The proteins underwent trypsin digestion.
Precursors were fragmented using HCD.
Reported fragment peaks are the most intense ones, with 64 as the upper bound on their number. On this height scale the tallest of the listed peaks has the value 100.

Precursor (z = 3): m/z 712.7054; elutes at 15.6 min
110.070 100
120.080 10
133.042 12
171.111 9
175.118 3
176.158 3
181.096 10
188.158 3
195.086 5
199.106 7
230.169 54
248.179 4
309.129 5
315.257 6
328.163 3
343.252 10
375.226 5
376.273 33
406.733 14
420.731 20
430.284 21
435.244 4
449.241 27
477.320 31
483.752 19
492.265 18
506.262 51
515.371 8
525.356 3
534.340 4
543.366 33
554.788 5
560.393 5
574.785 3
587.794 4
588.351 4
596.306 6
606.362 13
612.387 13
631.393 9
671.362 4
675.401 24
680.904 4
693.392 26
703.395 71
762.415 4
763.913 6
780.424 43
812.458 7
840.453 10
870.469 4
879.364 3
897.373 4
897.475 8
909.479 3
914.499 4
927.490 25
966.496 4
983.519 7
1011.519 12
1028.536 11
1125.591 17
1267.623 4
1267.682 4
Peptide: [TMT6plex]-ISLC[Carbamidomethyl]HGNPTFSSETK[TMT6plex]
Est. probability: 99%
Mass error: -6.7 ppm; Bond coverage: 14 of 14; Measured neutral mass: 2135.094 Da
Peak labels: immonium H = 110.070 | immonium F = 120.080 | immonium C(cam) = 133.042 | internal PT-CO = 171.111 | internal PT-H2O = 181.096 | internal HG = 195.086 | internal PT = 199.106 | intact tag = 230.169 | internal HGN = 309.129 | a1 = 315.257 | b1 = 343.252 | y1 = 376.273 | b5^2 = 420.731 | b2 = 430.284 | b6^2 = 449.241 | y2 = 477.320 | b7^2 = 506.262 | a3 = 515.371 | b3-H2O = 525.356 | b3 = 543.366 | b8^2 = 554.788 | y3-H2O = 588.351 | b9-H2O^2 = 596.306 | y3 = 606.362 | a4 = 675.401 | y4 = 693.392 | b4 = 703.395 | y5-H2O = 762.415 | y5 = 780.424 | a5 = 812.458 | b5 = 840.453 | b6 = 897.475 | y6-H2O = 909.479 | y6 = 927.490 | a7 = 983.519 | b7 = 1011.519 | y7 = 1028.536 | y8 = 1125.591